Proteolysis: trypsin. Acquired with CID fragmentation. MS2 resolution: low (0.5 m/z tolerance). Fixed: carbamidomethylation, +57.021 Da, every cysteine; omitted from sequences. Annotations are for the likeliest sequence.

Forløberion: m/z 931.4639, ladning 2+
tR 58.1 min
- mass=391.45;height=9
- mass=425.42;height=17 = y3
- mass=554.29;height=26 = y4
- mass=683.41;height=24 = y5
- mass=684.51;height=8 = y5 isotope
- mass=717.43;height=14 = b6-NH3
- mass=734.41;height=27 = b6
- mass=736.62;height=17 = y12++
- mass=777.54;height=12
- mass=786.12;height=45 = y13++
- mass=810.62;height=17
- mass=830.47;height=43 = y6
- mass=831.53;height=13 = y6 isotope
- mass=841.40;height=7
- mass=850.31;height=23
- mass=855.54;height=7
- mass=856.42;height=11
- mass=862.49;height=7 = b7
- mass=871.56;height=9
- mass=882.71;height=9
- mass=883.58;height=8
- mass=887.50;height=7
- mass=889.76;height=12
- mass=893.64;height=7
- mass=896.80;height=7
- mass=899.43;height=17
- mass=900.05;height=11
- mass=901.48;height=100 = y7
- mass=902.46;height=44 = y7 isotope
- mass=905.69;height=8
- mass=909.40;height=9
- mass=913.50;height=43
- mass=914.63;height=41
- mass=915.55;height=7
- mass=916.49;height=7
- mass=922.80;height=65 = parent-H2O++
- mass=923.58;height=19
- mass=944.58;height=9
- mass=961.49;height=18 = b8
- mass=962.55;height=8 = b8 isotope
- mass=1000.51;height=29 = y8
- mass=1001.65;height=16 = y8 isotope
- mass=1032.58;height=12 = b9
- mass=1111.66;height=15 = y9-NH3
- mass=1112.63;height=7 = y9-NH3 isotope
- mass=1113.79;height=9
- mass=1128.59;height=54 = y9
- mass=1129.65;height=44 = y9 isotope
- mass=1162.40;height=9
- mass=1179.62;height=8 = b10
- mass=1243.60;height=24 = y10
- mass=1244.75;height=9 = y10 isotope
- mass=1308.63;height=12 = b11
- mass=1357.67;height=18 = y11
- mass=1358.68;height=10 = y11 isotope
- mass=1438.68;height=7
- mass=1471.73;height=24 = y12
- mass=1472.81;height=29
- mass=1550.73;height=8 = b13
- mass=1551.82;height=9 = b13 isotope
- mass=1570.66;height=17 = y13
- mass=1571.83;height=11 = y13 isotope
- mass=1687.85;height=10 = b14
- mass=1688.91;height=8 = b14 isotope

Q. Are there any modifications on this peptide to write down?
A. No, there is none to report.

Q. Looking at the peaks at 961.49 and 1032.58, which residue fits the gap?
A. The gap equals 71.09 and corresponds to alanine (A), which has a residue mass of 71.04.

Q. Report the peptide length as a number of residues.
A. The peptide has 15 residues.

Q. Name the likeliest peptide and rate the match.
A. YKVNNDQVAFEELHR
Match confidence: 99%
Other candidates: nothing close

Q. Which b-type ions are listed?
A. b6, b7, b8, b9, b10, b11, b13 and b14.

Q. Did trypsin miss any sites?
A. 1; cleavage was missed after K2.